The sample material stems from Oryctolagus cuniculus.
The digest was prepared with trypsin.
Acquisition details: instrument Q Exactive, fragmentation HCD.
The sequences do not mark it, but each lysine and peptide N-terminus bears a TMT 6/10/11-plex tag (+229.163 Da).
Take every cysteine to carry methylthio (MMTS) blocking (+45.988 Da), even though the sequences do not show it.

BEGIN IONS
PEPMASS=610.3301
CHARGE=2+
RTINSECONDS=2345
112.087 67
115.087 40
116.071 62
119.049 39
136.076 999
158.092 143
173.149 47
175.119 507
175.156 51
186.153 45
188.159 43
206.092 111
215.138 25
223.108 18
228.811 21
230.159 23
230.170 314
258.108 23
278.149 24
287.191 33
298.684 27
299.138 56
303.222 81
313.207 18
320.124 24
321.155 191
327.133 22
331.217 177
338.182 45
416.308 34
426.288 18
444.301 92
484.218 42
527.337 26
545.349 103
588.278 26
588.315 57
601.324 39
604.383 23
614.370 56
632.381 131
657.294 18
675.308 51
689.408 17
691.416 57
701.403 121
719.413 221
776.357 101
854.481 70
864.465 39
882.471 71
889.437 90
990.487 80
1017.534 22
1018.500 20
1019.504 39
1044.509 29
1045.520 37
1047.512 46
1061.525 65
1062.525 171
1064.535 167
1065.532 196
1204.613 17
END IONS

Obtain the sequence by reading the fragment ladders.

A precursor at m/z 610.3301 with charge 2+ means a neutral mass of 1218.646 Da.

From the C-terminus, the y series, with water plus one proton (19.018) as its origin:
y1 175.119: +156.101 = R
y2 338.182: +163.063 = Y
y4 588.278: +250.096 = a gap consistent with S + Y
y5 675.308: +87.030 = S
y6 776.357: +101.049 = T
y7 889.437: +113.080 = L/I
Delta (MH+ - last y): 330.22 = T with the terminal +229.16

b series, read from the N-terminus, starting from a proton (1.007):
b1 331.217: +330.210 = T with the terminal +229.16
b2 444.301: +113.084 = L/I
b3 545.349: +101.048 = T
b4 632.381: +87.032 = S
b5 719.413: +87.032 = S
b6 882.471: +163.058 = Y
From the last b ion to the whole peptide (MH+ - H2O): 319.17 = a gap consistent with R + Y

The peptide TITSSYYR is the match, with a theoretical mass of 1218.645 Da. The masses do not tell L from I, so that choice is not read from the ladders.

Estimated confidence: 0.99
Fragment matches: imm Y = 136.076, y1 = 175.119, tag ion = 230.170, b5 = 719.413, y2-NH3 = 321.155, b1 = 331.217, y1-NH3 = 158.092, b4 = 632.381, b5-H2O = 701.403, b3 = 545.349, y6 = 776.357, b2 = 444.301, y7 = 889.437, a1 = 303.222, b6 = 882.471, a6 = 854.481, imm R-NH3 = 112.087, a5 = 691.416, int. YY-CO = 299.138, b4-H2O = 614.370, y5 = 675.308, y2 = 338.182, y3-NH3 = 484.218, b6-H2O = 864.465, precursor-H2O^2+ = 601.324, a2 = 416.308, y4 = 588.278, b3-H2O = 527.337, int. IT = 215.138, a4 = 604.383, int. YY = 327.133, b2-H2O = 426.288, y5-H2O = 657.294